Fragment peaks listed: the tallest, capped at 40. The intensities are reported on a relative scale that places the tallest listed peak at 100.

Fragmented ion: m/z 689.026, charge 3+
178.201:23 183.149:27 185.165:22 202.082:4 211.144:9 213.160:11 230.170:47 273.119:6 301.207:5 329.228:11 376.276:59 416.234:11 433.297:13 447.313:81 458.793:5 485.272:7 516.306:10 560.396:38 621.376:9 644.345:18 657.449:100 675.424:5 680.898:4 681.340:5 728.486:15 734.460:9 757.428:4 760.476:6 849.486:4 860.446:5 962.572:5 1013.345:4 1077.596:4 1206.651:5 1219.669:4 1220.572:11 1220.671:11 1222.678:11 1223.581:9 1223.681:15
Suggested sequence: IVSNASC[Carbamidomethyl]TTNC[Carbamidomethyl]LSPLAK[TMT6plex]
Confidence: 90%
Close rivals: none close
Chemical formula: C83[13C]4H150N23[15N]O29S2
Calculated mass: 2064.0547 Da
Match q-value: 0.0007
From protein: Glyceraldehyde-3-phosphate dehydrogenase (Gapdhrt, S4R1W1)
Taxon: Mus musculus
Observed mass: 2064.056 Da
Fragment matches:
  376.276 y1
  447.313 y2
  560.396 y3
  657.449 y4
  329.228 y4++
  213.160 b2
  485.272 b5
  185.165 a2
  183.149 PL-CO internal
  202.082 SN internal
  211.144 PL internal
  273.119 SNA internal
  230.170 whole tag

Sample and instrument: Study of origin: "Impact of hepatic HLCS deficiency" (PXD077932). The sample comes from Mus musculus. Sample details: run type: fraction series; material: liver; genotype: Hlcs floxed; time: 24 h fasted; tmt mix: eGFP-injected control and iCre-injected Hlcs liver knockout; fraction: 1. Protease: trypsin. Precursors were fragmented using HCD; instrument: Orbitrap Fusion Lumos.